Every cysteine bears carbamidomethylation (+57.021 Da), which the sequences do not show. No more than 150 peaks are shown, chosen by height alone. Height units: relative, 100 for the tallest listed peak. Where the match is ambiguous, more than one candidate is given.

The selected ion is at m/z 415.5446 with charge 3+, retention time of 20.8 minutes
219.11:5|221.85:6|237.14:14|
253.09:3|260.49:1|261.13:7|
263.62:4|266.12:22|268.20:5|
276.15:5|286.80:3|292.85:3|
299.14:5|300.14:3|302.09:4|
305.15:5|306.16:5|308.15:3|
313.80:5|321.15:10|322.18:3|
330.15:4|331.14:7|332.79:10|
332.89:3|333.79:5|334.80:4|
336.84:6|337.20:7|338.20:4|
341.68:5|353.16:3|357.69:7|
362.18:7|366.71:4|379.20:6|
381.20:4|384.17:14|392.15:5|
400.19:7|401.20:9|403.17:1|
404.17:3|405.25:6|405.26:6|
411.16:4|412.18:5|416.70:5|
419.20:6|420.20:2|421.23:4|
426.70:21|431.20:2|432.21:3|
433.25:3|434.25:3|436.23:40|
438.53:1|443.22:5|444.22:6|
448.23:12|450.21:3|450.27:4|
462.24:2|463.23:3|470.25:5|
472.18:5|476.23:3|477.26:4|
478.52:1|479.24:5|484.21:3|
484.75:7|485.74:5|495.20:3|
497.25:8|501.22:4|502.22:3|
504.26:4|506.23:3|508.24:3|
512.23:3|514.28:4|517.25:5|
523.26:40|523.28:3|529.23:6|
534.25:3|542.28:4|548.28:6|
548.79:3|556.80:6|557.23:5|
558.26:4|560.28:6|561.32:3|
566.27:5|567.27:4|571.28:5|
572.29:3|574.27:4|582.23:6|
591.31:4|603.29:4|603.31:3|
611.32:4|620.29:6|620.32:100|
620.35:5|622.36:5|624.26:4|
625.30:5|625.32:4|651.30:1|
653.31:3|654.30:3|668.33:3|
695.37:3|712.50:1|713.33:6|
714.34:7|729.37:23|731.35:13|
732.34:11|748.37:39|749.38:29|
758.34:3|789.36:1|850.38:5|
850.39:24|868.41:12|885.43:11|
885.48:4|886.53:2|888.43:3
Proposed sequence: IM[Oxidation]VHQPSGGFR - high
Modified residues: oxidation on M2 | Calculated monoisotopic mass: 1243.6132 Da | Precursor mass error: -1.0 ppm | Intensity explained: 40% | Backbone bonds with an ion: 6 of 10 | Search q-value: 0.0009 | Protein's organism: Caulobacter vibrioides | Order not fixed by the main ion series: M2-V3, G8-R11
Fragment ions: 299.14 [internal PSGG], 362.18 [y(3)-NH3], 384.17 [internal M[Oxidation]VH], 419.20 [y(4)-NH3], 420.20 [y(4)-NH3 isotope], 433.25 [b(4)-CH4SO], 436.23 [y(4)], 443.22 [y(8)²⁺], 450.21 [internal HQPS], 462.24 [internal VHQP], 479.24 [b(4)-H2O], 497.25 [b(4)], 506.23 [y(5)-NH3], 512.23 [internal M[Oxidation]VHQ], 523.26 [y(5)], 566.27 [y(10)²⁺], 603.29 [y(6)-NH3], 620.32 [y(6)], 625.32 [b(5)], 731.35 [y(7)-NH3], 732.34 [y(7)-NH3 isotope], 748.37 [y(7)], 749.38 [y(7) isotope], 868.41 [y(8)-NH3], 885.43 [y(8)]

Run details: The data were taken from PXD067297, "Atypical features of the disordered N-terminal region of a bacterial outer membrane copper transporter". Taxonomy: Caulobacter vibrioides NA1000. Experimental condition: strain: NA1000; medium: PYE. The protein sample was treated with trypsin for digestion. Spectrometer: timsTOF Pro.